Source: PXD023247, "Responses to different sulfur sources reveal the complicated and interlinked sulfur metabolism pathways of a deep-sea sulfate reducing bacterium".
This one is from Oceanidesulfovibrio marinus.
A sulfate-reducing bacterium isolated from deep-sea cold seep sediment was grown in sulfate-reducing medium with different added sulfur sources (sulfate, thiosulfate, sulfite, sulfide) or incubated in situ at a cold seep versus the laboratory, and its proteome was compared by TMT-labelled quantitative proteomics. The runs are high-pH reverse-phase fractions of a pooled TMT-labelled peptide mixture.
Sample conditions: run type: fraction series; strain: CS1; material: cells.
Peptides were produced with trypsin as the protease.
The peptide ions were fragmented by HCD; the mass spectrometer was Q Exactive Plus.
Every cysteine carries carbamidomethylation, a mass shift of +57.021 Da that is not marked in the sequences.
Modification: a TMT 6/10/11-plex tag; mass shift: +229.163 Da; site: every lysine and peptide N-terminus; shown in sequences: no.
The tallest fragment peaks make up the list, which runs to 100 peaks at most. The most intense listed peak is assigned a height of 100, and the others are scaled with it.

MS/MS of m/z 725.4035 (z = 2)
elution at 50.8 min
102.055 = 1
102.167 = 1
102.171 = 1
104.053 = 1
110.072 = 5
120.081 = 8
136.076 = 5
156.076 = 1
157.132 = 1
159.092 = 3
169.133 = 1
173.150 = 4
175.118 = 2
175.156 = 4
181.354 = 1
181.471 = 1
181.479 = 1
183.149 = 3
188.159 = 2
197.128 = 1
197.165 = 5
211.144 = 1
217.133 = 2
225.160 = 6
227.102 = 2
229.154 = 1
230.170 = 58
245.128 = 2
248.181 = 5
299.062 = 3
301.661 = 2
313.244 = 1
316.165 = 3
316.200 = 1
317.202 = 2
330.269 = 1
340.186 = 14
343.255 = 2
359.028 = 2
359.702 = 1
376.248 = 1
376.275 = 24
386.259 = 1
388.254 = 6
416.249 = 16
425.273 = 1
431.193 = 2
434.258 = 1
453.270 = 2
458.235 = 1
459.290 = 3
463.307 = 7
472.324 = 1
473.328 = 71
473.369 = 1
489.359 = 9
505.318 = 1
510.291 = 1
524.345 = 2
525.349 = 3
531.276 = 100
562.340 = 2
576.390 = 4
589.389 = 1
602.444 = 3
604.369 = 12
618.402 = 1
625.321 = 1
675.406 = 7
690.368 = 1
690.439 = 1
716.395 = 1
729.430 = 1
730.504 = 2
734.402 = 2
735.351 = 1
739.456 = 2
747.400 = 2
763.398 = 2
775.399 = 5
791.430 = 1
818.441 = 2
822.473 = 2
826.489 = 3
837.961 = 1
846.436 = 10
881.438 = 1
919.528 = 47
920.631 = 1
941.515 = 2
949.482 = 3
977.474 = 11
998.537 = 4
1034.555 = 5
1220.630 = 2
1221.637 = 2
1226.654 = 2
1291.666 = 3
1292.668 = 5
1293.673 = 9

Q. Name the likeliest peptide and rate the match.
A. WDPFAMPK [high, 99%]

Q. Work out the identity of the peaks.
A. b2 at 531.276; y2 at 473.328; intact tag at 230.170; y6 at 919.528; y1 at 376.275; b1 at 416.249; y3 at 604.369; b6 at 977.474; b5 at 846.436; immonium F at 120.081; y4 at 675.406; a1 at 388.254; y7 at 1034.555; b4 at 775.399; immonium W at 159.092; a6 at 949.482; internal PFA at 316.165; a4 at 747.400; y5 at 822.473; internal DPFA at 431.193; a5 at 818.441; internal PF-CO at 217.133; internal PF at 245.128; immonium M at 104.053; p-H2O(2+) at 716.395

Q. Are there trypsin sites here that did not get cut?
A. No.